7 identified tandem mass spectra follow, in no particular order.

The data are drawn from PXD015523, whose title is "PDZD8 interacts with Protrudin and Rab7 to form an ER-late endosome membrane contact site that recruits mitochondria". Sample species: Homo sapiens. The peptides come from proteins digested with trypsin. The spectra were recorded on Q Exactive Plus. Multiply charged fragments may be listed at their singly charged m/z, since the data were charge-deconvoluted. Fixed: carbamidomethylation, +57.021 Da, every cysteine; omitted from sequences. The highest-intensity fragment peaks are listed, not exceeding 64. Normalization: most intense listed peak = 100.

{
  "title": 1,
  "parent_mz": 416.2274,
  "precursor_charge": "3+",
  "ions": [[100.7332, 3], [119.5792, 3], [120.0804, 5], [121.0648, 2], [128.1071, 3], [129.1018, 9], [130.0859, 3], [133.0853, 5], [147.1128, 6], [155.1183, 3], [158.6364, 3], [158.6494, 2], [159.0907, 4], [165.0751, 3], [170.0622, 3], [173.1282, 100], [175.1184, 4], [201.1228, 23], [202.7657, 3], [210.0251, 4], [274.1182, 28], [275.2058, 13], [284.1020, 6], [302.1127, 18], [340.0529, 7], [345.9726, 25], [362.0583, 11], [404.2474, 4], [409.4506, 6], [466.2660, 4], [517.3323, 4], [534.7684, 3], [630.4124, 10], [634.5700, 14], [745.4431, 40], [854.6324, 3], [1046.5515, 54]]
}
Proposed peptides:
#1 SIDWDLLEKK - 99%
Assigned peaks: y1 = 147.1128, y2 = 275.2058, y3 = 404.2474, y4 = 517.3323, y5 = 630.4124, y6 = 745.4431, y7^2+ = 466.2660, y8 = 1046.5515, b2 = 201.1228, y1-H2O = 129.1018, y1-NH3 = 130.0859, a2 = 173.1282, internal-DW-CO = 274.1182, internal-DW = 302.1127, W immonium = 159.0907

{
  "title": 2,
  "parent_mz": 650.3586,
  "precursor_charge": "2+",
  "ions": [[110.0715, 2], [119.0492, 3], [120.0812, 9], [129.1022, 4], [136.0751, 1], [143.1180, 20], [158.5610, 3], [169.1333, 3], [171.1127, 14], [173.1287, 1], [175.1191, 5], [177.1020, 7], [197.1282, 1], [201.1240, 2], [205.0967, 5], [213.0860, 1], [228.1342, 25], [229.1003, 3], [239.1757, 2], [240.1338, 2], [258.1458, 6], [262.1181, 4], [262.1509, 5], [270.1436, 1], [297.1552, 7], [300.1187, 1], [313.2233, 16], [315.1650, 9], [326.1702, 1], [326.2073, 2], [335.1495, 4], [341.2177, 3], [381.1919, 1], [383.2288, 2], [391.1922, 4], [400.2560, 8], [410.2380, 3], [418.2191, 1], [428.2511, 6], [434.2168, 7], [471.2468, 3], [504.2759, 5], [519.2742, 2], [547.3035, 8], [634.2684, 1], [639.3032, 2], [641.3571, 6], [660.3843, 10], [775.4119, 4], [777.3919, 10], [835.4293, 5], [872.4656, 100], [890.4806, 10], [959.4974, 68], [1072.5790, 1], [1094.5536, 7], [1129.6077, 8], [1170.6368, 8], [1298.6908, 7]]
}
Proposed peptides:
#1 GLGLSPDLIVCR - 99%
Assigned peaks: y1 = 175.1191, y2 = 335.1495, y3 = 434.2168, y4 = 547.3035, y5 = 660.3843, y6 = 775.4119, y7 = 872.4656, y8 = 959.4974, y9 = 1072.5790, y10 = 1129.6077, b2 = 171.1127, b3 = 228.1342, b4 = 341.2177, b5 = 428.2511, y8-H2O^2+ = 471.2468, b5-H2O = 410.2380, a2 = 143.1180, a4 = 313.2233, a5 = 400.2560, p-H2O^2+ = 641.3571, internal-LS-CO = 173.1287, internal-LS = 201.1240, internal-PD = 213.0860, internal-GLS-H2O = 240.1338, internal-GLS = 258.1458, internal-SPD = 300.1187, internal-PDL = 326.1702

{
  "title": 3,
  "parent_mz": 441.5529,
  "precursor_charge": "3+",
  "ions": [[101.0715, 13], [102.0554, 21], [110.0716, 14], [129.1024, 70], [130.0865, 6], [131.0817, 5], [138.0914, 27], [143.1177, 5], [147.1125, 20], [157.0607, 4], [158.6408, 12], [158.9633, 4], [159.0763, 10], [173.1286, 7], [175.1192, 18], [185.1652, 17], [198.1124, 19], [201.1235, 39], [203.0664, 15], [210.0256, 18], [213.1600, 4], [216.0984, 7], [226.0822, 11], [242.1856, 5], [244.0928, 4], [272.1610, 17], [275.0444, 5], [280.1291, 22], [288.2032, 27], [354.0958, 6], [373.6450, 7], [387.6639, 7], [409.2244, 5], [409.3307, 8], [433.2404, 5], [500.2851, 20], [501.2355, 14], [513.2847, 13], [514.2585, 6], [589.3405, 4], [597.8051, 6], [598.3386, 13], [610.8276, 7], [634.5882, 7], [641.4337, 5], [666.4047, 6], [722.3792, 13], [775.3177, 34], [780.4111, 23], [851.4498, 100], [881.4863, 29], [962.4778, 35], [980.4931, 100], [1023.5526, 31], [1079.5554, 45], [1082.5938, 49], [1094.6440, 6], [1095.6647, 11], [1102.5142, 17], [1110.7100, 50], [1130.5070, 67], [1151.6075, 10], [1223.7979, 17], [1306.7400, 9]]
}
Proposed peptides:
#1 ENVEAAQSYRR - 99%
Assigned peaks: y1 = 175.1192, y6 = 780.4111, y7 = 851.4498, y8 = 980.4931, y9 = 1079.5554, b2 = 244.0928, y8-H2O = 962.4778, b2-H2O = 226.0822, a1 = 102.0554, a2 = 216.0984, Q immonium = 101.0715

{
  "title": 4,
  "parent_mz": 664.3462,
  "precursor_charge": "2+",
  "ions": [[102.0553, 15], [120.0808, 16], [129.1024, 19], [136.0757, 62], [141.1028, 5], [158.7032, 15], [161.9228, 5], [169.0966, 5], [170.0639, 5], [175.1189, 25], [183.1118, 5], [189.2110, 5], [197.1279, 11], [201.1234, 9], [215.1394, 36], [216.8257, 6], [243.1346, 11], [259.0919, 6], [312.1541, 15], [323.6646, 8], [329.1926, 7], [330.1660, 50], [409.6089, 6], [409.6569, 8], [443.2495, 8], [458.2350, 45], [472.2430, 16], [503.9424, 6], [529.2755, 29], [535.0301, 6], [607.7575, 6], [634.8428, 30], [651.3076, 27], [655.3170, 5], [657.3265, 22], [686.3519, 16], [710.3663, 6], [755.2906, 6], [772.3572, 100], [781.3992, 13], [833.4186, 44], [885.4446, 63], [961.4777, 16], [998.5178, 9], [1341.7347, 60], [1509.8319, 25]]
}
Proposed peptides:
#1 LSELLDQAPEGR - 99%
Assigned peaks: y1 = 175.1189, y4 = 458.2350, y5 = 529.2755, y6 = 657.3265, y7 = 772.3572, y8 = 885.4446, y9 = 998.5178, b2 = 201.1234, b3 = 330.1660, b4 = 443.2495, b2-H2O = 183.1118, b3-H2O = 312.1541, internal-AP-CO = 141.1028, internal-AP = 169.0966, internal-EL-CO = 215.1394, internal-EL = 243.1346, E immonium = 102.0553

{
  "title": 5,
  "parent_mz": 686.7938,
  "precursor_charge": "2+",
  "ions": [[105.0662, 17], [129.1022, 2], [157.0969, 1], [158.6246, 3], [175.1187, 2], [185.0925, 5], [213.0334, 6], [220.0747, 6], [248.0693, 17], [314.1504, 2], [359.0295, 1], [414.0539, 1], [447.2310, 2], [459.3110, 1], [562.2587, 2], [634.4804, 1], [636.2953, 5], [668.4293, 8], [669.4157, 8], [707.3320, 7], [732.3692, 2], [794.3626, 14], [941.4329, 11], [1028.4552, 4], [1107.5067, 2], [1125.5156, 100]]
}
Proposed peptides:
#1 SCPSFSASSEGTR - 99%
Assigned peaks: y1 = 175.1187, y6 = 636.2953, y7 = 707.3320, y8 = 794.3626, y9 = 941.4329, y10 = 1028.4552, y11 = 1125.5156, b2 = 248.0693, y11-H2O = 1107.5067, a2 = 220.0747, internal-PS-CO = 157.0969, internal-PS = 185.0925

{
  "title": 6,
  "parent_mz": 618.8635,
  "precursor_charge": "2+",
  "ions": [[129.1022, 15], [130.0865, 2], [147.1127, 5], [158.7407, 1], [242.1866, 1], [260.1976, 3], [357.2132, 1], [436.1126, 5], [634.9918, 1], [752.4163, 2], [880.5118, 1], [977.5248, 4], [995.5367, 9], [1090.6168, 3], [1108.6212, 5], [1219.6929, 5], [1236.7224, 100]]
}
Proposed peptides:
#1 KIDKYTEVLK - 99%
Assigned peaks: y1 = 147.1127, y2 = 260.1976, y6 = 752.4163, y7 = 880.5118, y8 = 995.5367, y9 = 1108.6212, b2 = 242.1866, b3 = 357.2132, b8 = 977.5248, b9 = 1090.6168, y1-H2O = 129.1022, y1-NH3 = 130.0865, p = 1236.7224

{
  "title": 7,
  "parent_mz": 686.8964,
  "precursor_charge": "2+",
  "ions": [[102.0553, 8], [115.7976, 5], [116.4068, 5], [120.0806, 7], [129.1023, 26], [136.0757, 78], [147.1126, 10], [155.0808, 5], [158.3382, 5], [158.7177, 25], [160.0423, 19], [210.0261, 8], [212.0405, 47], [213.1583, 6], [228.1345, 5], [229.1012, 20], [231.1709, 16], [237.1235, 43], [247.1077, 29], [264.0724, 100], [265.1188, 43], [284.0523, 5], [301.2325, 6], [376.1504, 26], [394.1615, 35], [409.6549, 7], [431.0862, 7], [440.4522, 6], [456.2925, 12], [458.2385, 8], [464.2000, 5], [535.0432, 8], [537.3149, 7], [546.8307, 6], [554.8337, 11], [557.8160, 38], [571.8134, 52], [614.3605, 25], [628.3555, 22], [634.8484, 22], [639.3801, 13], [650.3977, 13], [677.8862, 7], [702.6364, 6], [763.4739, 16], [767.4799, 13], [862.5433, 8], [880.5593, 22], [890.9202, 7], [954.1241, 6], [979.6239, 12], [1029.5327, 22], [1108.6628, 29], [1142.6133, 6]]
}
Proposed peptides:
#1 YTEVLKTHGLLV - 99%
Assigned peaks: y2 = 231.1709, y6 = 639.3801, y7 = 767.4799, y8 = 880.5593, y9 = 979.6239, y10 = 1108.6628, y10^2+ = 554.8337, b2 = 265.1188, b3 = 394.1615, b9 = 1029.5327, b10 = 1142.6133, b10^2+ = 571.8134, b11^2+ = 628.3555, y2-H2O = 213.1583, y8-H2O = 862.5433, b2-H2O = 247.1077, b3-H2O = 376.1504, a2 = 237.1235, p-H2O^2+ = 677.8862, E immonium = 102.0553, Y immonium = 136.0757